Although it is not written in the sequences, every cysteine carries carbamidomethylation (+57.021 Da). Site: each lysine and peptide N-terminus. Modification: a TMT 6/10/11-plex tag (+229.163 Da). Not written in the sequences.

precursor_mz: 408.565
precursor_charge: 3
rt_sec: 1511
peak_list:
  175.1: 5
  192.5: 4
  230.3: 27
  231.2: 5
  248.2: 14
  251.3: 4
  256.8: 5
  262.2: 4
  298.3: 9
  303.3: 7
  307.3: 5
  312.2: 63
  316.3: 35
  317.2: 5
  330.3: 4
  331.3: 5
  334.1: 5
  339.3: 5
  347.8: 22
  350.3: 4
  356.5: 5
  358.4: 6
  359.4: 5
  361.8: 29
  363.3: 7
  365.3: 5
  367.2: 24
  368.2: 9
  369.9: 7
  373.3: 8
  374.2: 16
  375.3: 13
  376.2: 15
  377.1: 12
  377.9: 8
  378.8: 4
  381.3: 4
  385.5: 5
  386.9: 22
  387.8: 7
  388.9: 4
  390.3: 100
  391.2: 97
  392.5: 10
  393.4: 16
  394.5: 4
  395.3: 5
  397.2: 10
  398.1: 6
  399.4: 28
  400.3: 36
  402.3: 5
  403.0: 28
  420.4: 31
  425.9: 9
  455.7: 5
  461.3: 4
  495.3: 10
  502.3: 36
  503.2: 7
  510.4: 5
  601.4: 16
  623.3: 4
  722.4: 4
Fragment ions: 175.1 (y1 +R) | 374.2 (y3 +AQ) | 502.3 (y4 +Q) | 601.4 (y5 +V) | 365.3 (y6^2 +Q) | 367.2 (b1 +H) | 495.3 (b2 +Q) | 248.2 (b2^2) | 623.3 (b3 +Q) | 312.2 (b3^2) | 722.4 (b4 +V) | 361.8 (b4^2) | 425.9 (b5^2 +Q) | 461.3 (b6^2 +A) | 339.3 (a1) | 368.2 (b1 isotope) | 503.2 (y4 isotope)
Top hit: HQQVQAQR
Assignment confidence: 0.99
Mods: only the fixed ones | Monoisotopic mass: 1222.6734 Da | Matched intensity: 28% | Cleavages seen: 7 of 7 | Taxon: Homo sapiens | Measured neutral mass: 1222.673 Da | Order not fixed by the main ion series: none

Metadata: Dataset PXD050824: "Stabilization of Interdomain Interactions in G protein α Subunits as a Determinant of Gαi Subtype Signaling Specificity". This one is from Homo sapiens. The digest was prepared with trypsin. The measurements used Orbitrap Fusion as the mass spectrometer and CID for fragmentation. MS2 resolution: low (0.5 m/z tolerance).